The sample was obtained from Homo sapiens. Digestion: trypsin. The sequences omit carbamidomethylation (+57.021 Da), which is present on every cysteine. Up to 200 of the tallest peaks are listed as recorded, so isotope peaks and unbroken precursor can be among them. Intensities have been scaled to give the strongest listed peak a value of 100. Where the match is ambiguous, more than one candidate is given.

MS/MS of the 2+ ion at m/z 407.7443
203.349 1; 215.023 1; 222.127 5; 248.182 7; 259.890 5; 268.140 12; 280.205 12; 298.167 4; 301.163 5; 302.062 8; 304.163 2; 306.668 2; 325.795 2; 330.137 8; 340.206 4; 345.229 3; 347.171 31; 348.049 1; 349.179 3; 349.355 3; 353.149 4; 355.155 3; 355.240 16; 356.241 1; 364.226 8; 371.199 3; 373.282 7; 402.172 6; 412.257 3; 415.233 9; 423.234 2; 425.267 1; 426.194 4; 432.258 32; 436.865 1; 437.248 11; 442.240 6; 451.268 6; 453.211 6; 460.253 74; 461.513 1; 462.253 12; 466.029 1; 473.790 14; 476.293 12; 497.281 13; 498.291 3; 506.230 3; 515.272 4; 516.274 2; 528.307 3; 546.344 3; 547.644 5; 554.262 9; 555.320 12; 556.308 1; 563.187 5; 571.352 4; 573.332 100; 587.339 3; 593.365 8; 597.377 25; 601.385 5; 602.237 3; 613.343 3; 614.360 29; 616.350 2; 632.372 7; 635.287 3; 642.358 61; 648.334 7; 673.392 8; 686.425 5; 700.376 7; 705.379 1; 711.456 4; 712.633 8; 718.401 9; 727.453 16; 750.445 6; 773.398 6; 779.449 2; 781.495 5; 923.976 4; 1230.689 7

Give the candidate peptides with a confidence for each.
{"QLLGQQK": "fairly high, 85%", "something else": "very low, 15%"}

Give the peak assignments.
460.253 -> y4, 573.332 -> y5, 686.425 -> y6, 355.240 -> b3, 412.257 -> b4, 442.240 -> y4-H2O, 556.308 -> y5-NH3, 356.241 -> b3 M+1

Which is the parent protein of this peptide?
5-phosphohydroxy-L-lysine phospho-lyase (PHYKPL, Q8IUZ5), residues 345 to 351.

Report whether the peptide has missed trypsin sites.
No missed sites.

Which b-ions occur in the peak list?
b3 and b4.